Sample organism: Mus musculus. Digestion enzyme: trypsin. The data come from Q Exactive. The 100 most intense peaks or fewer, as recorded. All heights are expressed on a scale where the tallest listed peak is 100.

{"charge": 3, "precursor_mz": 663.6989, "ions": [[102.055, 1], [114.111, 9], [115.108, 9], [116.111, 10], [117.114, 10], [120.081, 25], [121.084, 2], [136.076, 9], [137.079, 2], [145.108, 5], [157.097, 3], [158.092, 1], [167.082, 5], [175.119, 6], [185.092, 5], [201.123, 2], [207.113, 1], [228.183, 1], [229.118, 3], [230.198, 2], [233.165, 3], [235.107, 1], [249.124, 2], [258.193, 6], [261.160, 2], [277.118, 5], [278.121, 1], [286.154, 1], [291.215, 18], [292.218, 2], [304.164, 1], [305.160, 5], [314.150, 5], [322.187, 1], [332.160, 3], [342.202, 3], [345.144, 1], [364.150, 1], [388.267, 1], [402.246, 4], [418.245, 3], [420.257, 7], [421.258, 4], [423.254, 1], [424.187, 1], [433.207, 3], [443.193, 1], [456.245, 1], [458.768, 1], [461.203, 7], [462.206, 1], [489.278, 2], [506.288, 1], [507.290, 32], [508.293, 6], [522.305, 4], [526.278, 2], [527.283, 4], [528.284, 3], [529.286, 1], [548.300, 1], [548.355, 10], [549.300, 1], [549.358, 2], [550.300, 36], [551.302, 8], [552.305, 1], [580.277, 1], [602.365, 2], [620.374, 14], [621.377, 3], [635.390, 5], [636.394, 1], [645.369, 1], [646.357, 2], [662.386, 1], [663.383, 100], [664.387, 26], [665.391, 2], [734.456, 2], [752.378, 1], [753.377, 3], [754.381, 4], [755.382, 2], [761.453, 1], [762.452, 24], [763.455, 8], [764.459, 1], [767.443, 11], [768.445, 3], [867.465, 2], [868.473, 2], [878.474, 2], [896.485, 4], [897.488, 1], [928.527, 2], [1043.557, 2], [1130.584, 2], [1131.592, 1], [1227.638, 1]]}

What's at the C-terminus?
Lysine (K).

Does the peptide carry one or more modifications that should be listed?
Yes, the peptide carries an iTRAQ 4-plex tag on the N-terminus and an iTRAQ 4-plex tag on K14.

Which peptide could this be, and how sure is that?
[iTRAQ4plex]-IYELVPSFEFLSEK[iTRAQ4plex] 99%

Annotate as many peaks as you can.
291.215 → y1
420.257 → y2
507.290 → y3
620.374 → y4
767.443 → y5
896.485 → y6
1043.557 → y7
1130.584 → y8
1227.638 → y9
258.193 → b1
550.300 → b3
762.452 → b5
402.246 → y2-18
489.278 → y3-18
602.365 → y4-18
878.474 → y6-18
645.369 → b4-18
928.527 → b7-18
230.198 → a1
522.305 → a3
734.456 → a5
157.097 → int. PS-28
167.082 → int. PS-18
185.092 → int. PS
201.123 → int. LS
207.113 → int. SF-28
233.165 → int. FL-28
235.107 → int. SF
249.124 → int. FE-28
261.160 → int. FL
277.118 → int. FE
314.150 → int. PSF-18
332.160 → int. PSF
342.202 → int. ELV
364.150 → int. SFE
424.187 → int. FEF
461.203 → int. PSFE
102.055 → E immonium
120.081 → F immonium
136.076 → Y immonium
145.108 → whole tag
114.111 → tag reporter
115.108 → tag reporter
116.111 → tag reporter
117.114 → tag reporter
121.084 → F immonium isotope
137.079 → Y immonium isotope
278.121 → int. FE isotope
292.218 → y1 isotope
462.206 → int. PSFE isotope
508.293 → y3 isotope
551.302 → b3 isotope
552.305 → b3 2nd isotope
621.377 → y4 isotope
763.455 → b5 isotope
764.459 → b5 2nd isotope
768.445 → y5 isotope
897.488 → y6 isotope
1131.592 → y8 isotope

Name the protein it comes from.
Dynein axonemal heavy chain 8 (Dnah8, Q91XQ0), residues 3001 to 3014.

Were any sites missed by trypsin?
No missed cleavages.

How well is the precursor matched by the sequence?
Computed m/z 663.6989, giving -0.1 ppm error.